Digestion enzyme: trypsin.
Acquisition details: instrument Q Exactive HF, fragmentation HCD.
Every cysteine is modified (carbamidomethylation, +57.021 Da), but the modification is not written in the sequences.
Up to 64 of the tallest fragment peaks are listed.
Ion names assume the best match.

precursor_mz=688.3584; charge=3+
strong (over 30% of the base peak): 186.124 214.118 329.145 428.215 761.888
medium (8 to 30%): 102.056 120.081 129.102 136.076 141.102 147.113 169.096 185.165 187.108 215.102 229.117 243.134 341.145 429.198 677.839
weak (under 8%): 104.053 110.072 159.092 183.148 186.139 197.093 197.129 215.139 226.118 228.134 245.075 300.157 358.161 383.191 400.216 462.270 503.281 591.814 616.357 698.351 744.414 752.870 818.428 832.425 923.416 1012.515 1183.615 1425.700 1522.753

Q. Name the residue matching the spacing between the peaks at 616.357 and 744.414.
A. Observed 128.057, residue mass 128.059, matched to glutamine (Q).

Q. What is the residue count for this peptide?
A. Number of residues: 19.

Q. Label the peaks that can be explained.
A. [(147.113, "y1 +K"), (503.281, "y4 +NLE"), (616.357, "y5 +I"), (744.414, "y6 +Q"), (1012.515, "y8 +MH"), (591.814, "y10++ +GI"), (677.839, "y12++ +GN(deam)"), (1425.700, "y13 +A"), (1522.753, "y14 +P"), (761.888, "y14++"), (818.428, "y15++ +I"), (214.118, "b2 +NV"), (329.145, "b3 +D"), (428.215, "b4 +V"), (129.102, "y1-H2O"), (752.870, "y14-H2O++"), (197.093, "b2-NH3"), (186.124, "a2"), (400.216, "a4"), (141.102, "int. PA-CO"), (169.096, "int. PA"), (187.108, "int. VD-CO"), (215.102, "int. VD"), (215.139, "int. LE-CO"), (226.118, "int. PAG"), (228.134, "int. IN"), (243.134, "int. LE"), (341.145, "int. PAGN(deam)"), (102.056, "E immonium"), (104.053, "M immonium"), (110.072, "H immonium")]

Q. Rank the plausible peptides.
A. {"NVDVIPAGN(deam)GIMHQINLEK": "95%"}

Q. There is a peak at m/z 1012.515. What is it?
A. m/z 1012.515 is assigned as y8, that is, the last 8 residues (MHQINLEK), charge 1+.

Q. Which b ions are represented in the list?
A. b2, b3 and b4.

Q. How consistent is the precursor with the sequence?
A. Calculation gives m/z 688.3579, hence an error of +0.8 ppm.

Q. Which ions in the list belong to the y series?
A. y1, y4, y5, y6, y8, y10, y12, y13, y14 and y15.